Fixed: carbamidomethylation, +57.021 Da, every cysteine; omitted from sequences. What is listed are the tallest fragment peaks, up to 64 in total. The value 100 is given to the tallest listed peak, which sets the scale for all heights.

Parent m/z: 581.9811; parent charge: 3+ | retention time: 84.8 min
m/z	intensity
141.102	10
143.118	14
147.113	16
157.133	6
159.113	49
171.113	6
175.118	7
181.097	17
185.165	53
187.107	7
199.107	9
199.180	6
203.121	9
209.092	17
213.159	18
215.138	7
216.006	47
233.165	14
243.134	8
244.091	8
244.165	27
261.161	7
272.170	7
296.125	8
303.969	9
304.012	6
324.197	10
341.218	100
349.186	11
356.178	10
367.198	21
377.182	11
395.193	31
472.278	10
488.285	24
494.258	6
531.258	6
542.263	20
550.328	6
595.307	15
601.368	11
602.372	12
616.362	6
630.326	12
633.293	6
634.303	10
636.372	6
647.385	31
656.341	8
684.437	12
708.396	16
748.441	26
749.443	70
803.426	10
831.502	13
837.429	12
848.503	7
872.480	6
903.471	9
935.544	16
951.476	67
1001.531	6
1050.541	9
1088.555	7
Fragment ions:
147.113: y1
203.121: a2
531.258: b6
616.362: y5
630.326: b7
872.480: y7
1001.531: y8
Leading candidate: MVASAAVLEQQLEQVK (confidence 0.90)
Molecular formula: C75H130N20O25S
Calculated monoisotopic mass: 1742.9237 Da
Precursor mass error: -1.3 ppm
Explained intensity: 6%
Bond coverage: 6 of 15
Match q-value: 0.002
From protein: Golgin A3 (GOLGA3, A0AAA9SFD3)
Protein's organism: Bos taurus

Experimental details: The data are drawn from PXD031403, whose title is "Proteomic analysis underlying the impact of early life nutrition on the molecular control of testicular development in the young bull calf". Sample from Bos taurus. Testis tissue homogenized, digested with PreOmics iST kit; label-free DDA on Q Exactive HF-X with M-Class UPLC, C18 column, 85 min gradient. Conditions of this sample: material: testes parenchyma. Protein cleavage by trypsin. Fragmentation technique: HCD.